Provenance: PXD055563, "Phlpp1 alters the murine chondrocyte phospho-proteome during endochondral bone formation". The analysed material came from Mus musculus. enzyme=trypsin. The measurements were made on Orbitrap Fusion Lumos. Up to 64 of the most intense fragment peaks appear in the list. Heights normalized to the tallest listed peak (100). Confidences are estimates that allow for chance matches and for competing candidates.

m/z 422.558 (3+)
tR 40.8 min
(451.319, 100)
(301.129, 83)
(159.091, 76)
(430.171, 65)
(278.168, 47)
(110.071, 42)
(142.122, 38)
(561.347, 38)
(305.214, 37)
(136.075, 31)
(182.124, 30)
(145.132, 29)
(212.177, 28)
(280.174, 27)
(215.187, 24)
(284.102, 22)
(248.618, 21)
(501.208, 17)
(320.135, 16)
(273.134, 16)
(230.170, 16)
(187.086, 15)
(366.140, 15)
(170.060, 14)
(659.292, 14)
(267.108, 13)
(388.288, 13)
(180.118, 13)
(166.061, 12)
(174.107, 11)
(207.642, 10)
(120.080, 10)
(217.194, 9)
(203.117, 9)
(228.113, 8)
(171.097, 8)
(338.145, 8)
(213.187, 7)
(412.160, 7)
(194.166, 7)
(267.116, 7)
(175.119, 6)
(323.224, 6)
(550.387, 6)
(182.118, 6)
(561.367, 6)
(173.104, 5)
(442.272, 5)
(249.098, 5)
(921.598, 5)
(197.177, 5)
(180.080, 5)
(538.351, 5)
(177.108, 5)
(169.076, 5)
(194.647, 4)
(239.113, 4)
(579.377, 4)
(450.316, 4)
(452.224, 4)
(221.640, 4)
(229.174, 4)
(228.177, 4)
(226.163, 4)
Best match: YHEAWQK[TMTpro]
Assignment confidence: highly likely
Modified residues: a TMTpro tag on K7
Molecular formula: C53[13C]7H85N13[15N]2O15
Protein match: CTP synthase 1 (Ctps1, P70698)
Order taken from the database: Y1-H2
Ions assigned:
(451.319, 100) "y1"
(301.129, 83) "b2"
(159.091, 76) "Imm-W"
(430.171, 65) "b3"
(278.168, 47) "?"
(110.071, 42) "Imm-H"
(142.122, 38) "?"
(561.347, 38) "?"
(305.214, 37) "cleaved tag"
(136.075, 31) "Imm-Y"
(182.124, 30) "?"
(145.132, 29) "?"
(212.177, 28) "?"
(280.174, 27) "?"
(215.187, 24) "?"
(284.102, 22) "?"
(248.618, 21) "?"
(501.208, 17) "b4"
(320.135, 16) "internal HEA-H2O"
(273.134, 16) "a2"
(230.170, 16) "?"
(187.086, 15) "?"
(366.140, 15) "?"
(170.060, 14) "?"
(659.292, 14) "?"
(267.108, 13) "?"
(388.288, 13) "?"
(180.118, 13) "?"
(166.061, 12) "?"
(174.107, 11) "?"
(207.642, 10) "?"
(120.080, 10) "?"
(217.194, 9) "?"
(203.117, 9) "?"
(228.113, 8) "?"
(171.097, 8) "?"
(338.145, 8) "internal HEA"
(213.187, 7) "?"
(412.160, 7) "b3-H2O"
(194.166, 7) "?"
(267.116, 7) "?"
(175.119, 6) "?"
(323.224, 6) "?"
(550.387, 6) "?"
(182.118, 6) "?"
(561.367, 6) "y2-H2O"
(173.104, 5) "?"
(442.272, 5) "?"
(249.098, 5) "?"
(921.598, 5) "?"
(197.177, 5) "?"
(180.080, 5) "?"
(538.351, 5) "?"
(177.108, 5) "?"
(169.076, 5) "?"
(194.647, 4) "?"
(239.113, 4) "?"
(579.377, 4) "y2"
(450.316, 4) "?"
(452.224, 4) "?"
(221.640, 4) "?"
(229.174, 4) "?"
(228.177, 4) "?"
(226.163, 4) "y1 2+"